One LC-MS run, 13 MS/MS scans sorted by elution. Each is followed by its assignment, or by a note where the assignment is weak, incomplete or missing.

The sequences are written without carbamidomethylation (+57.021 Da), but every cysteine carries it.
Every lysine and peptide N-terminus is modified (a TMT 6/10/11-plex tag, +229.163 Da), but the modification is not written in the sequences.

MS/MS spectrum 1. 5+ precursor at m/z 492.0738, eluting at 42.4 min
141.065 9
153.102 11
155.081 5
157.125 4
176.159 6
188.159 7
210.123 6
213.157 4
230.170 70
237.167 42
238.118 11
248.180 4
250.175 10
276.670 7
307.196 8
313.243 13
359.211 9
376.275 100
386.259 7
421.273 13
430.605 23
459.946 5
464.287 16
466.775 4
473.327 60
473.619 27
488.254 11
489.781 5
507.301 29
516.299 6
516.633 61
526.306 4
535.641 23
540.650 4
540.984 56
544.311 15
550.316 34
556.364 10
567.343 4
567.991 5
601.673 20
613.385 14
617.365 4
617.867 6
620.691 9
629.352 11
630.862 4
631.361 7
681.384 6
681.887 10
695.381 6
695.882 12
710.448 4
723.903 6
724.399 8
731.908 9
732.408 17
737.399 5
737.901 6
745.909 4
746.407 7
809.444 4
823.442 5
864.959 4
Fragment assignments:
y1 +K 376.275
y2 +P 473.327
y2^2 237.167
b1 +E 359.211
b2 +E 488.254
b4^2 +SK 466.775
b5^3 +K 430.605
b6^3 +E 473.619
b7^3 +E 516.633
b8^3 +T 550.316
b10^3 +PG 601.673
y3-H3PO4 556.364
y4-H3PO4 613.385
y4-H3PO4^2 307.196
int PG 155.081
intact tag 230.170
Assignment: EESKKEETPGT(ph)PK [high]
Modifications: phosphorylation on T11
Explained intensity: 53%
Protein's organism: Homo sapiens

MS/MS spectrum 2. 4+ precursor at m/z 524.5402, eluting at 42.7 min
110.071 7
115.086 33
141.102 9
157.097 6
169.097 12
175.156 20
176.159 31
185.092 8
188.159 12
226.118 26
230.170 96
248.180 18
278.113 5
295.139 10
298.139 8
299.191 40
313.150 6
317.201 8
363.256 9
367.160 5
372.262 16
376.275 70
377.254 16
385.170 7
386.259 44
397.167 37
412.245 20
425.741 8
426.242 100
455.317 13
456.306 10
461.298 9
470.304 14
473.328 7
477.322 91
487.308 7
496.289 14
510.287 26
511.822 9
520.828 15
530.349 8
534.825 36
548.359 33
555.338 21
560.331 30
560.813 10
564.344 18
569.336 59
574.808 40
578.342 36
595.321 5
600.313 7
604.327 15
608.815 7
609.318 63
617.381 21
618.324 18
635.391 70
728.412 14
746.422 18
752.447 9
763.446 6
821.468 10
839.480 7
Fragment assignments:
y1 +K 376.275
y2 +T 477.322
y3 +A 548.359
y4 +S 635.391
y5 +Q 763.446
b1 +S(ph) 397.167
b3^2 +PK 426.242
b5^2 +PA 510.287
b6^2 +E 574.808
b7^2 +S 618.324
y3-H2O 530.349
y4-H2O 617.381
y5-NH3 746.422
b3-H3PO4^2 377.254
b5-H3PO4^2 461.298
b7-H3PO4^2 569.336
b7-H2O^2 609.318
int PA-CO 141.102
int SP-CO 157.097
int PA 169.097
int SP 185.092
int PQ 226.118
int SPQ-H2O 295.139
int PAE 298.139
int SPQ 313.150
int PAES 385.170
int PK 455.317
int PKPAE 752.447
int PKPAES 839.480
intact tag 230.170
Assignment: S(ph)PKPAESPQSATK [very high]
Modifications: phosphorylation on S1
Explained intensity: 62%
Protein's organism: Homo sapiens

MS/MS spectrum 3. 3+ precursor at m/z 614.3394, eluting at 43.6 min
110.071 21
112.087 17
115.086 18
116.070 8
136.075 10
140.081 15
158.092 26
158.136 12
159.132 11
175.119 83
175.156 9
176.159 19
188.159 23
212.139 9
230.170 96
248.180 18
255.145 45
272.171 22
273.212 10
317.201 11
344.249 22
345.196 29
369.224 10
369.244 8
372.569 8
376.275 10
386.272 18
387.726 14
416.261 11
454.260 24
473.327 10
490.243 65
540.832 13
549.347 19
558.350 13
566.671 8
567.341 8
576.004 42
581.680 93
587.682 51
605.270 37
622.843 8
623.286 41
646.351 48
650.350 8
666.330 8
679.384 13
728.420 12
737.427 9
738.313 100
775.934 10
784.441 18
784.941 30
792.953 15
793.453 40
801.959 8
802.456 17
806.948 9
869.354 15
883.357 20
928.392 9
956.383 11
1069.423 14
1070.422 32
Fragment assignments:
y1 +R 175.119
y3 +QI 416.261
y5 +TE 646.351
b1 +R 386.272
y1-NH3 158.092
y9-H3PO4^2 622.843
y10-H3PO4^2 679.384
b6-H3PO4^2 549.347
b9-H3PO4^2 728.420
precursor-H3PO4^3 581.680
R-NH3 immonium 112.087
intact tag 230.170
Assignment: RLS(ph)GKDTEQIR [very high]
Modifications: phosphorylation on S3
Explained intensity: 30%
Protein's organism: Homo sapiens

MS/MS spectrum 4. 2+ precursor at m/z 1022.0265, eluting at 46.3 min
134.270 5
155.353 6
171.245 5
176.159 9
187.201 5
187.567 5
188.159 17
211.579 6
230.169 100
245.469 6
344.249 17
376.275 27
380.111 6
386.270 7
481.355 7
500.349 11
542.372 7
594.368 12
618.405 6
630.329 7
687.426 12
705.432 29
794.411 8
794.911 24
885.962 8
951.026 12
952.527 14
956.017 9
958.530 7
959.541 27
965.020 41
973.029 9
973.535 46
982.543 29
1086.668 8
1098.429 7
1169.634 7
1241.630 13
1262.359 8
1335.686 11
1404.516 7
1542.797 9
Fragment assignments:
y1 +K 376.275
y3 +LE 618.405
y4 +S 705.432
b1 +R 386.270
b2 +R 542.372
y4-H2O 687.426
precursor-H3PO4^2 973.029
intact tag 230.169
Assignment: RRSPGLCS(ph)DSLEK [very low]; RRS(ph)PGLCSDSLEK [very low]; RRSPGLCSDS(ph)LEK [very low]
Protein's organism: Homo sapiens

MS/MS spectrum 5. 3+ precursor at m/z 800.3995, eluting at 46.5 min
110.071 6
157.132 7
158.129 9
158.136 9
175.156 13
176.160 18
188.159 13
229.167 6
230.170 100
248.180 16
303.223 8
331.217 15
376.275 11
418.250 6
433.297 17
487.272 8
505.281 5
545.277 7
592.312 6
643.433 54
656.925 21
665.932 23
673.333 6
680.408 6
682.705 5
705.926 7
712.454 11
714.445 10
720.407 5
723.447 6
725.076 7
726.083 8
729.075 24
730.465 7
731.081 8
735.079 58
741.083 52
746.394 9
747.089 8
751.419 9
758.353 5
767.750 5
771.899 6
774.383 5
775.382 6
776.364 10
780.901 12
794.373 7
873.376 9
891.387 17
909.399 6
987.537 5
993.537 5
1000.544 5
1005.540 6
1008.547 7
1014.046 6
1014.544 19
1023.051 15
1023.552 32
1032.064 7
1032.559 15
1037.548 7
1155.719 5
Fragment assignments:
y1 +K 376.275
y2 +G 433.297
y4 +PL 643.433
b1 +T 331.217
b2 +S 418.250
b3 +S 505.281
b4 +S 592.312
y5-H3PO4 712.454
y8-H3PO4^2 656.925
y9-H3PO4^2 714.445
b3-H2O 487.272
b6-H3PO4 776.364
b7-H3PO4 891.387
b10-H3PO4^2 746.394
a1 303.223
intact tag 230.170
Assignment: TSSSS(ph)DDSKRS(ph)PLGK [moderate]; TSSSS(ph)DDS(ph)KRSPLGK [very low]
Protein's organism: Homo sapiens

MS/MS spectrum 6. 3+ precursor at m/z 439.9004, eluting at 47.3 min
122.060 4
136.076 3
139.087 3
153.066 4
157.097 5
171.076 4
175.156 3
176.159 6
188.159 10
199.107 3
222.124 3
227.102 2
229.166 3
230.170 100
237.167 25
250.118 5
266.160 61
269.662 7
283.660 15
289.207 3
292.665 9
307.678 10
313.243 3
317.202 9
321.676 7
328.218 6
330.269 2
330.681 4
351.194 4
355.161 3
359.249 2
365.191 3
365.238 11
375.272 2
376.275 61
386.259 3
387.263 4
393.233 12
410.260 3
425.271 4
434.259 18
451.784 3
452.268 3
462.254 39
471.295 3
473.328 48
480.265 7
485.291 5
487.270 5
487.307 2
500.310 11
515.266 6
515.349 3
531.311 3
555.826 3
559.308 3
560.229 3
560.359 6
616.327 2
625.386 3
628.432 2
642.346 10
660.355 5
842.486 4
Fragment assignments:
y1 +K 376.275
y2 +P 473.328
y2^2 237.167
y3 +S 560.359
b1 +Y 393.233
b2 +S(ph) 560.229
y1-NH3 359.249
b2-H3PO4 462.254
b3-H3PO4 559.308
b4-H3PO4 660.355
a1 365.238
Y immonium 136.076
intact tag 230.170
Assignment: YS(ph)PTSPK [high]; YSPT(ph)SPK [very low]
Modifications: phosphorylation on S2
Explained intensity: 51%
Protein's organism: Homo sapiens

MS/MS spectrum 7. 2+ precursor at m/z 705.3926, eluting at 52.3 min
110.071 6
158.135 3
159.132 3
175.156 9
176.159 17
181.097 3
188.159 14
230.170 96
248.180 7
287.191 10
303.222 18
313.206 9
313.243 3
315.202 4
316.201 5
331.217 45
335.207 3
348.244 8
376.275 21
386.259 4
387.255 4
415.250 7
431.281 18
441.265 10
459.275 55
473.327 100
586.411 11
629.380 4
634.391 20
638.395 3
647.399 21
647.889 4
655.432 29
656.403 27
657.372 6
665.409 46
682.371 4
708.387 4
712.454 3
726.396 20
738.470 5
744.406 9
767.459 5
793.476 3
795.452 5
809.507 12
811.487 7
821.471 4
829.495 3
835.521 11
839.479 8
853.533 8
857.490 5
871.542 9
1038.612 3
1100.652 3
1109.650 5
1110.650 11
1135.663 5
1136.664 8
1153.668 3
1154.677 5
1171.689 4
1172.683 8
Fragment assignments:
y1 +K 376.275
y2 +P 473.327
y3 +L 586.411
b1 +T 331.217
b2 +Q 459.275
b4 +PT 657.372
y4-H3PO4 655.432
y6-H3PO4 853.533
b2-H2O 441.265
b5-H3PO4 726.396
b6-H3PO4 839.479
a1 303.222
a2 431.281
a4 629.380
precursor-H3PO4^2 656.403
intact tag 230.170
Assignment: TQPTS(ph)LPK [very high]
Modifications: phosphorylation on S5
Explained intensity: 57%
Protein's organism: Homo sapiens

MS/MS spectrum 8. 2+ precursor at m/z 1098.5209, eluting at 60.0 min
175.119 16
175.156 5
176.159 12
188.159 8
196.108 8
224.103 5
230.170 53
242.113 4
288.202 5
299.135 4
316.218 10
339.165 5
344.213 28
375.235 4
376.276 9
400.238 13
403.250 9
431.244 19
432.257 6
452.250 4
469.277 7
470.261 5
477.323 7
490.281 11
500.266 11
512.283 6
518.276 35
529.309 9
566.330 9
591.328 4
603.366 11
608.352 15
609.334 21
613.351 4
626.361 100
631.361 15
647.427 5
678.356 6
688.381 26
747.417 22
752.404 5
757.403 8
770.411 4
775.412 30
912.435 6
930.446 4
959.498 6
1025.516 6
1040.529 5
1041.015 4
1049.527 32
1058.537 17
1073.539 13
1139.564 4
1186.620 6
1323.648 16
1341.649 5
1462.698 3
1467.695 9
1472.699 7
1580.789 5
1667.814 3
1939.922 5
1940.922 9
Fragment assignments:
y1 +R 175.119
y2 +I 288.202
y3 +S 375.235
y4 +G 432.257
y5 +P 529.309
y6 +P 626.361
b1 +N 344.213
b2 +S 431.244
b3 +S 518.276
b4 +L 631.361
b5 +G 688.381
b6 +S 775.412
b8 +PS 959.498
b9 +N 1073.539
b10 +L 1186.620
y5-NH3 512.283
y6-H2O 608.352
y6-NH3 609.334
y8-H3PO4 752.404
y9-H3PO4 912.435
y10-H3PO4 1025.516
y11-H3PO4 1139.564
y13-H3PO4 1323.648
y15-H3PO4 1467.695
y16-H3PO4 1580.789
y17-H3PO4 1667.814
b3-H2O 500.266
b4-H2O 613.351
b6-H2O 757.403
b13-H3PO4 1472.699
a1 316.218
a2 403.250
a3 490.281
a4 603.366
a6 747.417
precursor-H3PO4^2 1049.527
int GSP-H2O 224.103
int GSP 242.113
int PSN 299.135
int PPGS 339.165
int PPGSI 452.250
intact tag 230.170
Assignment: NSSLGSPSNLCGS(ph)PPGSIR [very high]
Modifications: phosphorylation on S13
Explained intensity: 80%
Protein's organism: Homo sapiens

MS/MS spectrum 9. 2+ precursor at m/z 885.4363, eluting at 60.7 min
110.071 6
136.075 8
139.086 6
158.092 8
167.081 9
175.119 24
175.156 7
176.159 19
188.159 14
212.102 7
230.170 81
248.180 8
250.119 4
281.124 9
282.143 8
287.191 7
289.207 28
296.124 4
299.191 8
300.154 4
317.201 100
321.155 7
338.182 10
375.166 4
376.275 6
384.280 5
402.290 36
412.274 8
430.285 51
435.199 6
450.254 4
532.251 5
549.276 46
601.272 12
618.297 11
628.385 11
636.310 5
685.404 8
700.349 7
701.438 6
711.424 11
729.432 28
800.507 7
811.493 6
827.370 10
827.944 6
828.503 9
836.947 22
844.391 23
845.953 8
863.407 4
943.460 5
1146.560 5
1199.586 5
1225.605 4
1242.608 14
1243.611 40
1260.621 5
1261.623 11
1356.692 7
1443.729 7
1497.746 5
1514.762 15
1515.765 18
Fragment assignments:
y1 +R 175.119
y2 +Y 338.182
y4 +PN 549.276
b1 +S 317.201
b2 +L 430.285
b4 +PT 628.385
b5 +T 729.432
b6 +V 828.503
y1-NH3 158.092
y2-NH3 321.155
y3-NH3 435.199
y4-NH3 532.251
y5-H3PO4 618.297
y7-H3PO4 844.391
y8-H3PO4 943.460
y11-H3PO4 1242.608
b2-H2O 412.274
b5-H2O 711.424
a1 289.207
a2 402.290
a5 701.438
a6 800.507
int PN 212.102
int PTT-H2O 282.143
int PTT 300.154
int PNY 375.166
Y immonium 136.075
intact tag 230.170
Assignment: SLPTTVPES(ph)PNYR [very high]
Modifications: phosphorylation on S9
Explained intensity: 63%
Protein's organism: Homo sapiens

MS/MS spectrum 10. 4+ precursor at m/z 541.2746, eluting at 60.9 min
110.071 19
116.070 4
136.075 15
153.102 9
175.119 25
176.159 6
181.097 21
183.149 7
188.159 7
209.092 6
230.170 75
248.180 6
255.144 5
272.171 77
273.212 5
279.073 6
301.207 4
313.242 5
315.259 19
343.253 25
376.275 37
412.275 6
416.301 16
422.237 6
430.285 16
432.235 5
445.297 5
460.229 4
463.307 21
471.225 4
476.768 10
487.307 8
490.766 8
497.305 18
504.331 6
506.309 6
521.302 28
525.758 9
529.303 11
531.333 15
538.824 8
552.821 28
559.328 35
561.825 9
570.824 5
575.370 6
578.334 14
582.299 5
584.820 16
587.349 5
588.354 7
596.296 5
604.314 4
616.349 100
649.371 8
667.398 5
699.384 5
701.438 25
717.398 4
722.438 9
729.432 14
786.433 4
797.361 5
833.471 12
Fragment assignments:
y1 +R 175.119
y2 +P 272.171
b1 +I 343.253
b2 +S 430.285
b3 +E 559.328
b4 +G 616.349
b5 +L 729.432
y2-NH3 255.144
y7-H3PO4^2 529.303
b2-H2O 412.275
a1 315.259
a3 531.333
a4 588.354
a5 701.438
intact tag 230.170
Assignment: ISEGLPT(ph)PTKM(ox)T(ph)PR [high]; ISEGLPT(ph)PT(ph)KM(ox)TPR [very low]
Modifications: phosphorylation on T7, oxidation on M11 and phosphorylation on T12
Explained intensity: 49%
Protein's organism: Homo sapiens

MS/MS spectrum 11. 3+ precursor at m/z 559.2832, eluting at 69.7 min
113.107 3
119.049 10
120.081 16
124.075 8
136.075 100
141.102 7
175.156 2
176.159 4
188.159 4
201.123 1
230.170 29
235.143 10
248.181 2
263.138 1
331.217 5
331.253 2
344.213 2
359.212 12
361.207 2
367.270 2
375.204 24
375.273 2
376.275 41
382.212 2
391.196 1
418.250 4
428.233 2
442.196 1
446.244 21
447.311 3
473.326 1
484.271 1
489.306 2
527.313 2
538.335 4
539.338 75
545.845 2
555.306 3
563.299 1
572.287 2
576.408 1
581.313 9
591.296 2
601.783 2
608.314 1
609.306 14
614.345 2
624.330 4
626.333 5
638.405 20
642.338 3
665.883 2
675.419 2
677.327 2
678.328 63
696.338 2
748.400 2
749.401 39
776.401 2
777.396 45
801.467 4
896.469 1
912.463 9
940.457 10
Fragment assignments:
y1 +K 376.275
y2 +Y 539.338
y3 +V 638.405
y4 +Y 801.467
b1 +E 359.212
b2 +S 446.244
b3 +Y 609.306
b2-H2O 428.233
b3-H2O 591.296
b4-H3PO4 678.328
b5-H3PO4 777.396
b6-H3PO4 940.457
a1 331.217
a2 418.250
a3 581.313
int VY-CO 235.143
int VY 263.138
Y immonium 136.075
intact tag 230.170
Assignment: ESYS(ph)VYVYK [very high]
Modifications: phosphorylation on S4
Explained intensity: 71%

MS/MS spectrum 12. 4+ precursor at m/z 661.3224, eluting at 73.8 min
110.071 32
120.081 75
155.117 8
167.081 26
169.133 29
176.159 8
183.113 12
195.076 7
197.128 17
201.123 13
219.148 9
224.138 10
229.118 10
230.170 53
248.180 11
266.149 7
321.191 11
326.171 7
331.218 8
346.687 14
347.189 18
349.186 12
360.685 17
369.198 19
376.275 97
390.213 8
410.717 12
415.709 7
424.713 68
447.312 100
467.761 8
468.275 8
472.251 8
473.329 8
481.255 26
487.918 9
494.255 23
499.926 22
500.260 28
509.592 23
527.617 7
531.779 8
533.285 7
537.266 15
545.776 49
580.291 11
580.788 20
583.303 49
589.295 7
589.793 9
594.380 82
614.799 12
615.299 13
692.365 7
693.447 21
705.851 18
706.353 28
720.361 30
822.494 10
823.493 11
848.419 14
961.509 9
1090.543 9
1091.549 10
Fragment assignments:
y1 +K 376.275
y2 +A 447.312
y3 +F 594.380
y4 +V 693.447
y5 +E 822.494
b1 +T 331.218
b2 +H 468.275
b3 +D 583.303
b4 +H 720.361
b4^2 360.685
b5 +Q 848.419
b5^2 424.713
b6 +L 961.509
b6^2 481.255
b7 +E 1090.543
b7^2 545.776
b8^2 +S 589.295
b5-H2O^2 415.709
b6-H2O^2 472.251
b7-NH3^2 537.266
b8-H2O^2 580.291
a4 692.365
int PV-CO 169.133
int PV 197.128
int VE-CO 201.123
int VE 229.118
int PVE 326.171
H immonium 110.071
F immonium 120.081
intact tag 230.170
b8^2 isotope 589.793
b7 isotope 1091.549
Assignment: THDHQLESS(ph)LS(ph)PVEVFAK [low]; THDHQLES(ph)SLS(ph)PVEVFAK [very low]; THDHQLES(ph)S(ph)LSPVEVFAK [very low]
Protein's organism: Homo sapiens

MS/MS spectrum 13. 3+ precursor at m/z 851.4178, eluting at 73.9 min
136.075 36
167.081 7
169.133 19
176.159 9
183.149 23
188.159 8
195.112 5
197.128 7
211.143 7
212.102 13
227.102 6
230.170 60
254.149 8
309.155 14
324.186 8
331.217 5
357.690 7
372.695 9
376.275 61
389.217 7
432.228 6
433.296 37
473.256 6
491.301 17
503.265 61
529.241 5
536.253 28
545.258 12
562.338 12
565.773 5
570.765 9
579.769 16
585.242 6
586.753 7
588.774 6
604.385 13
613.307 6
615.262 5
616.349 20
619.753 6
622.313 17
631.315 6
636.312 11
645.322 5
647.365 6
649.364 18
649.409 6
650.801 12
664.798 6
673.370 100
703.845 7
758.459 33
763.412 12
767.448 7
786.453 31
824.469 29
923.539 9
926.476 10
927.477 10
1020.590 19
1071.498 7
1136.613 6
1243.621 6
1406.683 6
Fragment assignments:
y1 +K 376.275
y2 +D 491.301
y3 +L 604.385
y4 +Y 767.448
y5 +G 824.469
y6 +V 923.539
y7 +P 1020.590
b2 +SD 432.228
b9^2 585.242
b5-H3PO4^2 357.690
b9-H3PO4 1071.498
b9-H3PO4^2 536.253
b10-H3PO4^2 579.769
b10-H2O^2 619.753
b11-H3PO4^2 636.312
int PVG 254.149
int PVGYLD 645.322
Y immonium 136.075
intact tag 230.170
Assignment: SDRGS(ph)GQGDSLYPVGYLDK [high]
Modifications: phosphorylation on S5
Explained intensity: 36%
Protein's organism: Homo sapiens

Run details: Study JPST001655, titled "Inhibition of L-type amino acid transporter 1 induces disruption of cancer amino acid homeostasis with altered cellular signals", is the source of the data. The sample comes from Homo sapiens. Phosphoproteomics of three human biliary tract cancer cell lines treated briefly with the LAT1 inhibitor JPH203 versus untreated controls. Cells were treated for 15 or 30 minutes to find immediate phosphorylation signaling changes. Sample details: material: biliary tract cancer cells; strain: KKU-100; time: 30 min; extract: Fe(III)-IMAC phosphopeptide enrichment. Proteolytic enzyme: trypsin. Note that the instrument was Q Exactive.